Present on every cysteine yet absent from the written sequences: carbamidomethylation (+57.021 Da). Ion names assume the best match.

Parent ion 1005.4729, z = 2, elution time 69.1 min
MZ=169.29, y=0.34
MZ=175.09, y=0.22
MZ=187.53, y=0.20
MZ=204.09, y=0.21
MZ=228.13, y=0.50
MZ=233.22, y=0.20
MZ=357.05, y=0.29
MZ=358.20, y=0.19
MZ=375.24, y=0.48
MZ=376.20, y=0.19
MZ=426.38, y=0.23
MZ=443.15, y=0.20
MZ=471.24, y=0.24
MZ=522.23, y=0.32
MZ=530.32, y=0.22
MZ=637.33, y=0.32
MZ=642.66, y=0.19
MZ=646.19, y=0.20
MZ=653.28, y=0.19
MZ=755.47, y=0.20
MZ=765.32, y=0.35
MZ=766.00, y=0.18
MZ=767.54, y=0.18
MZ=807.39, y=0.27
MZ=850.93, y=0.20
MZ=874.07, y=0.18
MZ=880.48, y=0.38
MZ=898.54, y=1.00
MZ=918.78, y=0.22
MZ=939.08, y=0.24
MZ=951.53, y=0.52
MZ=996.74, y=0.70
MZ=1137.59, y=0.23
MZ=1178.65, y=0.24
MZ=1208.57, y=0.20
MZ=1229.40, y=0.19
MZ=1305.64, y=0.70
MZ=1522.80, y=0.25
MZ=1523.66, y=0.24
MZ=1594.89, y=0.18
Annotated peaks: 175.09: y1 +R, 522.23: y4 +AFE, 637.33: y5 +D, 765.32: y6 +Q, 880.48: y7 +D, 951.53: y8 +A, 1137.59: y10 +SV, 1208.57: y11 +A, 1305.64: y12 +P, 653.28: y12²⁺, 1522.80: y14 +GC, 228.13: b2 +QV, 375.24: b3 +F, 471.24: b4-NH3, 996.74: parent-H2O²⁺, 1523.66: y14 isotope
Likeliest peptide: QVFIGCPASVADQDAFER - confident
Modified residues: only the fixed ones
Elemental formula: C87H132N24O29S
Monoisotopic mass: 2008.9313 Da
Precursor mass error: -0.0 ppm
Matched intensity: 50%
Bonds covered: 12 of 17
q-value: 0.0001
Stretches of unproven order: Q1-V2, G5-C6, S9-V10, A15-E17

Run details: Taxon: Methylorubrum extorquens PA1. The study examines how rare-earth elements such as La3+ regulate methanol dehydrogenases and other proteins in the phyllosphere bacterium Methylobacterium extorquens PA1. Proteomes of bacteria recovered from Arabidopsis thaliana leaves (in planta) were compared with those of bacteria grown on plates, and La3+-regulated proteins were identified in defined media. The sample: strain: PA1; material: bacterial cells; setting: in planta (Arabidopsis thaliana phyllosphere). Digestion: trypsin. For these measurements the instrument was Orbitrap Fusion and fragmentation was done by HCD. Fragments were measured at unit resolution, so match them within 0.5 m/z.